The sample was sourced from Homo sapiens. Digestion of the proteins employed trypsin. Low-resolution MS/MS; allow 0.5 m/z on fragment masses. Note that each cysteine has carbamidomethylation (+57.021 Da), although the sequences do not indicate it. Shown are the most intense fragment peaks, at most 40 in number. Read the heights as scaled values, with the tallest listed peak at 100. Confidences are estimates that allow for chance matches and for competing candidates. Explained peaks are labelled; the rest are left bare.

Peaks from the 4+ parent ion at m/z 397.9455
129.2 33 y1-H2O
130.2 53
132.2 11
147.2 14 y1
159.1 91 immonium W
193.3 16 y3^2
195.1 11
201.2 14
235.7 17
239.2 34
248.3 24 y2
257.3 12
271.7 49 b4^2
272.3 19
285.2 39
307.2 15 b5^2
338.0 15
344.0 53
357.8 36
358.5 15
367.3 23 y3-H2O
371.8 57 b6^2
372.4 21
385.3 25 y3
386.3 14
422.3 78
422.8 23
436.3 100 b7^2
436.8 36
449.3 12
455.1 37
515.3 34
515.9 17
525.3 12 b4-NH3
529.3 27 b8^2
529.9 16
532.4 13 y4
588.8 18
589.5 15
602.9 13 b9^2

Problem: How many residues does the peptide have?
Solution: Its length is 12 residues.

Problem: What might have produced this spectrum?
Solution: NRRDAEEWFHTK [confident, 99%]

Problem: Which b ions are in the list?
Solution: b4, b5, b6, b7, b8 and b9.

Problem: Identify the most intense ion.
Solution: For m/z 436.3, the assignment is b7^2: the first 7 residues (NRRDAEE), charge 2+.

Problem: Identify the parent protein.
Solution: Keratin, type I cytoskeletal 13 (KRT13, P13646), residues 288 to 299.

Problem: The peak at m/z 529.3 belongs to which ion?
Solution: It is b8^2 at m/z 529.3: the first 8 residues (NRRDAEEW), charge 2+.